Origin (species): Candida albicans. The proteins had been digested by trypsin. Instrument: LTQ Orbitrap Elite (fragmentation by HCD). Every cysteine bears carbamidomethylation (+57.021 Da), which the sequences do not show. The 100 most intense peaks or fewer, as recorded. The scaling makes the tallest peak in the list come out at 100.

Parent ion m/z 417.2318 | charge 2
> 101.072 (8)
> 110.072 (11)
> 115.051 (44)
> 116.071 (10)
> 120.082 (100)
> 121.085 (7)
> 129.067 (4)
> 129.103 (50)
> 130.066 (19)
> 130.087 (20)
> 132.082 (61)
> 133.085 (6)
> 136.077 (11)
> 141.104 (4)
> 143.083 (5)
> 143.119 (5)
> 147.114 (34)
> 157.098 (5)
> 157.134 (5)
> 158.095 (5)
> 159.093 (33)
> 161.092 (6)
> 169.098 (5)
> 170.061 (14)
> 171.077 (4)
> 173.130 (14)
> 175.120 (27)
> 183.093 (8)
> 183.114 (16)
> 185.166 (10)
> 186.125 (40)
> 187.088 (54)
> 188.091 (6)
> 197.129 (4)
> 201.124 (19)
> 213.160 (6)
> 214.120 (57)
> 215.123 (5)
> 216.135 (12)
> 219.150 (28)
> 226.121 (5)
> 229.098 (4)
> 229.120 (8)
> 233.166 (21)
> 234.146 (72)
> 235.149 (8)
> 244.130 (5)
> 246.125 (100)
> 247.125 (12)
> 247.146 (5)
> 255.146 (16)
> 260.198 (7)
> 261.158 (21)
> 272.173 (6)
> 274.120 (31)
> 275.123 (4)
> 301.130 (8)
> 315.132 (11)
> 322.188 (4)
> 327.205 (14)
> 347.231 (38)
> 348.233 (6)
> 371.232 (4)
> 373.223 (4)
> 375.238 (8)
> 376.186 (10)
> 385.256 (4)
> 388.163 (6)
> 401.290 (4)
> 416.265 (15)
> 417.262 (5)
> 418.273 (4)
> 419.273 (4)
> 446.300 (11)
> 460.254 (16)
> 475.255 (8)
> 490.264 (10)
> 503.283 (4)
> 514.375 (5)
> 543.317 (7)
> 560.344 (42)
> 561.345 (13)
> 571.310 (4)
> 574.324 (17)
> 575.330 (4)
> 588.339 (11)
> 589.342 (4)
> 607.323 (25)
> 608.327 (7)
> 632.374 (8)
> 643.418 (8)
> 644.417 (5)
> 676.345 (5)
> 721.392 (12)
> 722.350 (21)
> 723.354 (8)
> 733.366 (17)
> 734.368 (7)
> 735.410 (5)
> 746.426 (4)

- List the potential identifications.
  SWNVISK (confident)

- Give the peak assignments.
  129.10 [y1-H2O], 130.09 [y1-NH3], 147.11 [y1], 159.09 [imm(W)], 216.14 [y2-H2O], 234.15 [y2], 235.15 [y2 iso1], 246.13 [a2], 274.12 [b2], 275.12 [b2 iso1], 327.21 [internal NVI], 347.23 [y3], 348.23 [y3 iso1], 388.16 [b3], 446.30 [y4], 543.32 [y5-NH3], 560.34 [y5], 561.35 [y5 iso1], 746.43 [y6]
Another precursor seems to contribute: LDFSTPR (2+), giving 175.12 [y1], 229.12 [b2], 272.17 [y2], 373.22 [y3], 376.19 [b3], 460.25 [y4], 607.32 [y5], 722.35 [y6]